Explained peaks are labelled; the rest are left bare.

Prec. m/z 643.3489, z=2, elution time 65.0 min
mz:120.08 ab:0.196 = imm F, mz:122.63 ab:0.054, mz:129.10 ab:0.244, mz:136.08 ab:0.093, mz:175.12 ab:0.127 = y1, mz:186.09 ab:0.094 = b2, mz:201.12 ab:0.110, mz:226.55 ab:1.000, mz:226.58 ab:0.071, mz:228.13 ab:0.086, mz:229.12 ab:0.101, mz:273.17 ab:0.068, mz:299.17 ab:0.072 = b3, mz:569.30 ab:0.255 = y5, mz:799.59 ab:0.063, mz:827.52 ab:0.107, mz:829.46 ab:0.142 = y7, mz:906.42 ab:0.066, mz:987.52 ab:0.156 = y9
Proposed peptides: {"QGLSAFLPPAER": "90%"}
Chemical formula: C58H92N16O17
Monoisotopic mass: 1284.6826 Da
Precursor mass error: +0.5 ppm
Backbone bonds with an ion: 5 of 11
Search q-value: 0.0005
From protein: Stealth protein CR3 conserved region 3 domain-containing protein (FOMPIDRAFT_1031336, S8FAL3)
Location: 522-533
Observed mass: 1284.683 Da
Stretches of unproven order: Q1-G2, S4-A5, F6-L7, P8-E11

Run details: organism=Fomitopsis pinicola. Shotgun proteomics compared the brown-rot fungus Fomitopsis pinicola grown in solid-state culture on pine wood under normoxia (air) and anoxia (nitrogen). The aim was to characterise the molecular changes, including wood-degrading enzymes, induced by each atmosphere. Digestion of the proteins employed trypsin. The spectra were recorded on Orbitrap Exploris 480.